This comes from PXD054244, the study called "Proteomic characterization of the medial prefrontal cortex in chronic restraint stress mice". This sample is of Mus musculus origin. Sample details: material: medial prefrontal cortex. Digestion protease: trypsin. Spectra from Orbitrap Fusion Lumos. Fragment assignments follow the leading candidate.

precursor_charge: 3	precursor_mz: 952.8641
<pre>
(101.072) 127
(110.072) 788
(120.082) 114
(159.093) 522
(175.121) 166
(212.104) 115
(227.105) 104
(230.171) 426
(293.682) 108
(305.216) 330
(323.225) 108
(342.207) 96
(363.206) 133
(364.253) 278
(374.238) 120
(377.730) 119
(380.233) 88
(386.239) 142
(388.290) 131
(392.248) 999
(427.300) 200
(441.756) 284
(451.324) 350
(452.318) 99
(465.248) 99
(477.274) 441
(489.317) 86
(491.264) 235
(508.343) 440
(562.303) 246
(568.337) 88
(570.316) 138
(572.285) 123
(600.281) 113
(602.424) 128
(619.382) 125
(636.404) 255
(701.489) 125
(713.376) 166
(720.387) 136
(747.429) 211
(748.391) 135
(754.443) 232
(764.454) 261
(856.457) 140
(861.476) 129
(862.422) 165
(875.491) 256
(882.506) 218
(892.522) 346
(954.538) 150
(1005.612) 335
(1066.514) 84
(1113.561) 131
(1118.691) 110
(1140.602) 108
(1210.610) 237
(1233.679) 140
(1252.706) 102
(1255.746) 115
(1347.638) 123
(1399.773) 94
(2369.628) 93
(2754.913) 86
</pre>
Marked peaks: imm. Q 101.07, imm. H 110.07, imm. F 120.08, imm. W 159.09, tag ion 305.22, PPPA internal 363.21, a1 364.25, b1 392.25, y1 451.32, PPAQA internal 465.25, PPPAQ internal 491.26, y2 508.34, PPPAQA internal 562.30, b3-H2O 568.34, y3-NH3 619.38, y3 636.40, y4-NH3 747.43, b5 754.44, y4 764.45, y5-NH3 875.49, b6 882.51, y5 892.52, y6 1005.61, y7 1118.69, b9 1252.71, y8 1255.75, b10 1399.77
Top candidate: (tmtpro)-SPPPAQAWLFSDHLIQQQGK(tmtpro)
Match probability: 0.99
Formula: C119[13C]14H204N30[15N]4O35 | Share of listed intensity explained: 57% | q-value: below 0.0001 | Source protein: Polypeptide N-acetylgalactosaminyltransferase 16 (Galnt16, Q9JJ61) | Observed mass: 2855.570 Da | Residues the ladder does not order: P2-A5, A7-L9, S11-D12